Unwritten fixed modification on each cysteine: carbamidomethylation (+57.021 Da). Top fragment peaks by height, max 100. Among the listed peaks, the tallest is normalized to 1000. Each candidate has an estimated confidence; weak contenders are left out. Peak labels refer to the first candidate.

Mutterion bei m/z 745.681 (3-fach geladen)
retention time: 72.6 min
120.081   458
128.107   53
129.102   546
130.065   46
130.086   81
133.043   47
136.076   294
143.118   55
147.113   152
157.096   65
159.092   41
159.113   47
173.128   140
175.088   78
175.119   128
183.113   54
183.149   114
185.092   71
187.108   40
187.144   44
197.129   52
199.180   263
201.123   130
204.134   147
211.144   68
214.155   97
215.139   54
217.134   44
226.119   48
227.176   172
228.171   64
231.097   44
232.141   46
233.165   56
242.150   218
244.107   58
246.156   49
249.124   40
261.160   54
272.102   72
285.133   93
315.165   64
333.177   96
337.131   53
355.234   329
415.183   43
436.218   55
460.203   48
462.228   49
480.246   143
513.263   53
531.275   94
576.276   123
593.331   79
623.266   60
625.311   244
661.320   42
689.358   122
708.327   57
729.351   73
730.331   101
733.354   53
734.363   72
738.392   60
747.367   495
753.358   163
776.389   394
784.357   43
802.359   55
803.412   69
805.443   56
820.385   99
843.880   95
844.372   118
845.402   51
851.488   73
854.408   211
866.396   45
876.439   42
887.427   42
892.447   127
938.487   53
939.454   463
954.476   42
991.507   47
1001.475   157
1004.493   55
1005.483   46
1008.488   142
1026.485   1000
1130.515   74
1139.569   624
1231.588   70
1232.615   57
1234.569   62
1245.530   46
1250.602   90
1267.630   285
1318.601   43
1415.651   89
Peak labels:
- y1 +K, 147.113
- y2 +G, 204.134
- y3 +E, 333.177
- y4 +F, 480.246
- y5 +L, 593.331
- y6 +C, 753.358
- y7 +T, 854.408
- y8 +F, 1001.475
- y9 +E, 1130.515
- y11 +ST, 1318.601
- y12 +P, 1415.651
- y12^2+, 708.327
- b2 +VK, 228.171
- b5 +SSE, 531.275
- b6 +W[+15.9949], 733.354
- b7 +S, 820.385
- b11, 1234.569
- y1-H2O, 129.102
- y1-NH3, 130.086
- y2-NH3, 187.108
- y3-H2O, 315.165
- y4-H2O, 462.228
- y14-H2O^2+, 843.880
- y14-NH3^2+, 844.372
- b2-NH3, 211.144
- b5-H2O, 513.263
- internal PSTE, 415.183
- immonium F, 120.081
- immonium C(cam), 133.043
- immonium W, 159.092
Top candidate: VKSSEW[+15.9949]SPSTEFTCLFEGK
Confidence: 0.90
Modifications: oxidation on W6 | Monoisotopic mass: 2234.0202 Da | Share of listed intensity explained: 29% | Cleavages seen: 14 of 18 | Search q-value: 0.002 | Species: Dicentrarchus labrax | Order taken from the database: V1-K2, S3-E5, S9-T10

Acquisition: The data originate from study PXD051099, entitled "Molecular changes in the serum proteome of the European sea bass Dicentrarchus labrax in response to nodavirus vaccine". Taxonomy: Dicentrarchus labrax. Experimental condition: material: blood serum. Enzyme: trypsin. For these measurements the instrument was Orbitrap Exploris 480.